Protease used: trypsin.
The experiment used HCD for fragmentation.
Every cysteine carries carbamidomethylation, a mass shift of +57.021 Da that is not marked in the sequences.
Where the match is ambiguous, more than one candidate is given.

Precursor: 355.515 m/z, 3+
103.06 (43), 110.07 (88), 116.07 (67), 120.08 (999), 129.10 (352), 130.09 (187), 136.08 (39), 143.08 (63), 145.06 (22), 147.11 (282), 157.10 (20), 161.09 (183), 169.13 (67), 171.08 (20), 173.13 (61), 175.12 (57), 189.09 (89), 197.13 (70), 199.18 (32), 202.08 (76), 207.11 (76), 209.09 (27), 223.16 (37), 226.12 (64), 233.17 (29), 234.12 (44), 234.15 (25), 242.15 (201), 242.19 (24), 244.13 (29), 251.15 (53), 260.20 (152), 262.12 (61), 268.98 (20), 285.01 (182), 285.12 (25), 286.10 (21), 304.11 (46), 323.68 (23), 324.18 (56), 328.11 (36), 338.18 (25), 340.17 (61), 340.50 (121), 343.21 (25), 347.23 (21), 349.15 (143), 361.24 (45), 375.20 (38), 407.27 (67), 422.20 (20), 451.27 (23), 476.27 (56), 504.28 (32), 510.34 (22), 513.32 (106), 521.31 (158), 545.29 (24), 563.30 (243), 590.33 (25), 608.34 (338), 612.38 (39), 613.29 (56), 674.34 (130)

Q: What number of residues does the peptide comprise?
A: 9 residues in total.

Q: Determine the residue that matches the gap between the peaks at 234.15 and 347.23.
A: The two peaks differ by 113.08; this matches leucine or isoleucine (L/I), residue mass 113.08.

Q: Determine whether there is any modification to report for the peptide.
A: No modification to report.

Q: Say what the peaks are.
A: y1 147.11, y2 234.15, y3 347.23, y6 674.34, y1-18 129.10, y1-17 130.09, internal PDD 328.11, Imm-F 120.08

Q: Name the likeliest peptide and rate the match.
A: FDKPDDLSK
Confidence: 0.95

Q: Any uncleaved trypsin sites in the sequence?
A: None present.